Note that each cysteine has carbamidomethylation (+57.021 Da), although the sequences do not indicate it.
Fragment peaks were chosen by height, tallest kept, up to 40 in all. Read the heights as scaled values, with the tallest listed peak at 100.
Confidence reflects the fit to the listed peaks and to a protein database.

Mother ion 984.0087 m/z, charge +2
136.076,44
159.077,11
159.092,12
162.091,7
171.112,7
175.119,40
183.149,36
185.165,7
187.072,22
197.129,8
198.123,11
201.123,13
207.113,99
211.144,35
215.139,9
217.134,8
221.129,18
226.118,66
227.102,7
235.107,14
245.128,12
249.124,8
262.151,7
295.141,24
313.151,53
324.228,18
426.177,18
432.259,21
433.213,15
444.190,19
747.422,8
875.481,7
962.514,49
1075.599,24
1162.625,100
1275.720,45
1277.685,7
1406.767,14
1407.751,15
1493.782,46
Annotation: 175.119 y1+ +R | 432.259 y4+ +SLG | 747.422 y7+ +AMI | 875.481 y8+ +Q | 962.514 y9+ +S | 1075.599 y10+ +L | 1162.625 y11+ +S | 1275.720 y12+ +I | 1406.767 y13+ +M | 1493.782 y14+ +S | 249.124 b2+ +TF | 221.129 a2+ | 295.141 PQS-H2O internal | 313.151 PQS internal | 444.190 PQSM internal
Peptide call: TFPQSMISLSQAMISLGR, secure, 99%
Modified residues: none
Chemical formula: C85H143N23O26S2
Bonds covered: 11 of 17
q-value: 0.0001
Observed mass: 1966.003 Da

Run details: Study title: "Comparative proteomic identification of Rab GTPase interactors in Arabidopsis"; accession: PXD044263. Origin (species): Arabidopsis thaliana. The sample: strain: Col-0; material: roots; treatment: naphthyl acetic acid; dose: 5 µM; time: 3 days after treatment (17 days growth); medium: 0.3x Murashige and Skoog, 1% sucrose, liquid; extract: anti-GFP co-immunoprecipitation of crosslinked microsomes. The proteins were cleaved with trypsin. The instrument was Q Exactive.